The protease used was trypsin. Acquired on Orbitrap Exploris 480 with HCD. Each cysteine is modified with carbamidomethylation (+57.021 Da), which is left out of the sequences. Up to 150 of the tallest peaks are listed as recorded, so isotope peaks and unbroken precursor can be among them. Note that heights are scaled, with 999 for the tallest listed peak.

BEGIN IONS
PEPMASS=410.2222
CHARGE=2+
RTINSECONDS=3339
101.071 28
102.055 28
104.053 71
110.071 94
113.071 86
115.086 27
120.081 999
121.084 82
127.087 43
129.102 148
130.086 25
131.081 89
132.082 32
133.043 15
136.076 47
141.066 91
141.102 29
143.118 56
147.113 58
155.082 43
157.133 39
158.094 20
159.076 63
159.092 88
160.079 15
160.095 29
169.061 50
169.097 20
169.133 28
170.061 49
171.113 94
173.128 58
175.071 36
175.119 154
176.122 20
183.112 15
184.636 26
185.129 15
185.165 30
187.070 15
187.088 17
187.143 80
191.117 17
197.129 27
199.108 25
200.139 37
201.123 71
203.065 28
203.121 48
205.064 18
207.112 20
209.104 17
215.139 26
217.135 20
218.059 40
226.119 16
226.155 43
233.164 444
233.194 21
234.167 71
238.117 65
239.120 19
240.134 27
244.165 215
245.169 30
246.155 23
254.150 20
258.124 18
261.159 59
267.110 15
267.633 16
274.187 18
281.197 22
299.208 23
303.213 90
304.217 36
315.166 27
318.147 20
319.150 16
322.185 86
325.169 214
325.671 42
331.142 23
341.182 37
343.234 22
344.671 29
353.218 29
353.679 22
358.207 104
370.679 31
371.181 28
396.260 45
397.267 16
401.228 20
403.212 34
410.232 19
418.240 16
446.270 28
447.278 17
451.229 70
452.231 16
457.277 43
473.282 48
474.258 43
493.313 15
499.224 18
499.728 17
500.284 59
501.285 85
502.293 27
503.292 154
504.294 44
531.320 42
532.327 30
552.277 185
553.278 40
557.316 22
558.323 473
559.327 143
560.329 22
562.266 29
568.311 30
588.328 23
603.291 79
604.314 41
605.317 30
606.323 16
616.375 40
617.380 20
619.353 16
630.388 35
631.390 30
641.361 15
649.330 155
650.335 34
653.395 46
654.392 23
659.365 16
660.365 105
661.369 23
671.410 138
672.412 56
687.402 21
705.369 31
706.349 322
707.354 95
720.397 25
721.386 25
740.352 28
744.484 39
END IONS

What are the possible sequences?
{"LGPTEFR": "99%"}

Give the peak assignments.
- imm F, 120.08
- y6, 706.35
- y5++, 325.17
- y4, 552.28
- y5, 649.33
- y1, 175.12
- y6 isotope, 707.35
- b2, 171.11
- y2, 322.19
- imm F isotope, 121.08
- y3, 451.23
- a2, 143.12
- y5++ isotope, 325.67
- y4 isotope, 553.28
- y5 isotope, 650.34
- y6-H2O++, 344.67
- imm E, 102.06
- y6++, 353.68
- y1 isotope, 176.12
- y1-NH3, 158.09
- y3 isotope, 452.23

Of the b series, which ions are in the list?
b2.

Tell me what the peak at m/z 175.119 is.
m/z 175.119 is assigned as y1, that is, the last residue (R), charge 1+.

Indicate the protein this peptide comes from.
Phosphate regulon transcriptional regulatory protein PhoB (phoB, Q1MLW2, Rhizobium johnstonii), residues 155 to 161 (not unique: other genes encoding it, 2).

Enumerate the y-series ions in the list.
y1, y2, y3, y4, y5 and y6.